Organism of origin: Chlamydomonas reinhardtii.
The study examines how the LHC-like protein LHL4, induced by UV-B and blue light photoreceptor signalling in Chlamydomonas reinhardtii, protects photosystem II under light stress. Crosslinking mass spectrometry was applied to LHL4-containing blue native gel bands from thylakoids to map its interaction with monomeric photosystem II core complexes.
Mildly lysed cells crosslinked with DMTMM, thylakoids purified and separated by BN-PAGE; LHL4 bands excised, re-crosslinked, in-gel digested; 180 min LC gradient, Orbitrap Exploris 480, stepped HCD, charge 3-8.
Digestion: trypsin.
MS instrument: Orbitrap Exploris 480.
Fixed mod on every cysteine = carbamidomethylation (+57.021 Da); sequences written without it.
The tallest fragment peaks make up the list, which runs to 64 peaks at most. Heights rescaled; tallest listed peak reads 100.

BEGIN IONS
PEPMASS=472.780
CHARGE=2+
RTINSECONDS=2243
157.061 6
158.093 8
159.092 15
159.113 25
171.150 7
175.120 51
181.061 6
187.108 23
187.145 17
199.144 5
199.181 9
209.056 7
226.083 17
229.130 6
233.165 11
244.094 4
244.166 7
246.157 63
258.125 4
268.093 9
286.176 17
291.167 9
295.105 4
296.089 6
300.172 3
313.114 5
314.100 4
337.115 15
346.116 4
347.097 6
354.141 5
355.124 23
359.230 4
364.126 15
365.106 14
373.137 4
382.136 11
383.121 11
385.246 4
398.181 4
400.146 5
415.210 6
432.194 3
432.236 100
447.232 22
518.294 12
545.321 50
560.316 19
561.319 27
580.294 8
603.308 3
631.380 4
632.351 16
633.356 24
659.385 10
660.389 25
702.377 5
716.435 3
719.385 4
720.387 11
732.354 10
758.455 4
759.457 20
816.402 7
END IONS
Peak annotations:
* 175.120 = y1
* 447.232 = y5
* 560.316 = y6
* 659.385 = y7
* 758.455 = y8
* 187.108 = b2
* 286.176 = b3
* 385.246 = b4
* 158.093 = y1-17
* 159.113 = a2
Peptide: SVVVIGGTGR
Reliability: almost certain
Elemental formula: C40H73N13O13; Monoisotopic mass: 943.5451 Da; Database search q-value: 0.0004; Source protein: Saccharopine dehydrogenase NADP binding domain-containing protein (CHLRE_16g666050v5, A8JF72); Organism: Chlamydomonas reinhardtii; Precursor neutral mass: 943.545 Da